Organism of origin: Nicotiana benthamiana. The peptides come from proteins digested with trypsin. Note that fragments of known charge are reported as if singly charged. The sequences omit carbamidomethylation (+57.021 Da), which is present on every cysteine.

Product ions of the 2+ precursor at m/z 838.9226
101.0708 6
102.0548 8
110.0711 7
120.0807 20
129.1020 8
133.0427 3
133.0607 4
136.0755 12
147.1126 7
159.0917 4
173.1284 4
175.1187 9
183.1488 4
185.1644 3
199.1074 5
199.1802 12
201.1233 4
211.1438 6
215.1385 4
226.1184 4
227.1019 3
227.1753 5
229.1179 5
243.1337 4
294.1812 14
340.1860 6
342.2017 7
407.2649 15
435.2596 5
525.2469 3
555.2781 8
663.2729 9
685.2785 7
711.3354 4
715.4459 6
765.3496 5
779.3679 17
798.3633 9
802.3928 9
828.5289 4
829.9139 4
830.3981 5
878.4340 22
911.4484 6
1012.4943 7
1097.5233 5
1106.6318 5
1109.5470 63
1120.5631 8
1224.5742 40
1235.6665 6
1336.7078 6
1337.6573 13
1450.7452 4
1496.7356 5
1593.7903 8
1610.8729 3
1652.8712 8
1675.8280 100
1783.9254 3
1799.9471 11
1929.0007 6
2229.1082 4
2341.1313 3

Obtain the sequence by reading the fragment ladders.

Neutral precursor mass: 1675.831 Da, from m/z 838.9226 at charge 2+.

The y-ion series, read from the C-terminus, with a start of 19.018 (water plus a proton):
y1 147.1126: +128.0948 = K
y2 294.1812: +147.0686 = F
y4 525.2469: +231.0657 = a gap that fits A + C(+57.02) (order open)
y5 685.2785: +160.0316 = C(+57.02)
y6 798.3633: +113.0848 = L/I
y7 911.4484: +113.0851 = L/I
y8 1012.4943: +101.0459 = T
y9 1109.5470: +97.0527 = P
y10 1224.5742: +115.0272 = D
y11 1337.6573: +113.0831 = L/I
y12 1450.7452: +113.0879 = L/I
Subtracting the last y ion from MH+: 226.09 = a gap that fits E + P (order open)

The b-ion series, read from the N-terminus, with a start of 1.007 (one proton):
b2 227.1019: +226.0946 = a gap that fits E + P (order open)
b3 340.1860: +113.0841 = L/I

Result: [226.0946]LLDPTLLC[231.0657]FK, incomplete where a mass is shown. I and L are not distinguished.

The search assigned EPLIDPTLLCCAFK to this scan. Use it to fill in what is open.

226.0946 Da is EP, whose residues add up to 226.095.
231.0657 Da is C[Carbamidomethyl]A, whose residues add up to 231.068.
Total: 1675.831 Da calculated, 1675.831 Da from the precursor.

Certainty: 0.99
Peaks accounted for:
102.05	a(1)
120.08	F immonium
129.10	y(1)-H2O
133.04	C(cam) immonium
147.11	y(1)
199.11	a(2)
227.10	b(2)
294.18	y(2)
340.19	b(3)
342.20	int LID
435.26	b(4)-H2O
525.25	y(4)
555.28	y(9) 2+
685.28	y(5)
798.36	y(6)
829.91	precursor-H2O 2+
911.45	y(7)
1012.49	y(8)
1109.55	y(9)
1224.57	y(10)
1337.66	y(11)
1450.75	y(12)